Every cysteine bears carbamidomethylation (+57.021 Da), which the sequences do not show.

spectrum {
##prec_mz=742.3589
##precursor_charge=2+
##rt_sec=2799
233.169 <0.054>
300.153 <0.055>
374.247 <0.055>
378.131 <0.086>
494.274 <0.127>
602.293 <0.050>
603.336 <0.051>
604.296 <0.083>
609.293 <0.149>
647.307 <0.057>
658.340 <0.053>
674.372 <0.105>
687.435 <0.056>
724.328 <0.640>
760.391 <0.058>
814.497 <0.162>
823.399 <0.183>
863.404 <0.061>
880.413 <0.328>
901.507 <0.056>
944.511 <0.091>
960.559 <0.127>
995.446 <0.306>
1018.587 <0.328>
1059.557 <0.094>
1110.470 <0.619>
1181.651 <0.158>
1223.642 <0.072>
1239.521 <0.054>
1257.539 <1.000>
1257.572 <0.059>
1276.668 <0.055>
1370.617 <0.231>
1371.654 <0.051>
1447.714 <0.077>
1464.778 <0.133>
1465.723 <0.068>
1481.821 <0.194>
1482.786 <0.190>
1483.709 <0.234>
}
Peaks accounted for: 494.274 y4 | 609.293 y5 | 724.328 y6 | 823.399 y7 | 880.413 y8 | 995.446 y9 | 1110.470 y10 | 1257.539 y11 | 1370.617 y12 | 374.247 b3 | 604.296 b5 | 760.391 b7 | 863.404 y8-NH3 | 1239.521 y11-H2O | 1483.709 prec | 378.131 internal FDD
Peptide: ILFDDGVDDTFAR
Match probability: 99%
Modified residues: none
Elemental formula: C66H98N16O23
Calculated monoisotopic mass: 1482.6991 Da
Explained intensity: 64%
Cleavages seen: 9 of 12
Order not shown by the fragments: T10-R13

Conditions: The sample derives from Chryseobacterium nematophagum. The sample: material: culture supernatant (secreted proteins); genotype: wild type; time: overnight culture; extract: TCA precipitation. Digestion: trypsin. The mass spectrometer was timsTOF HT.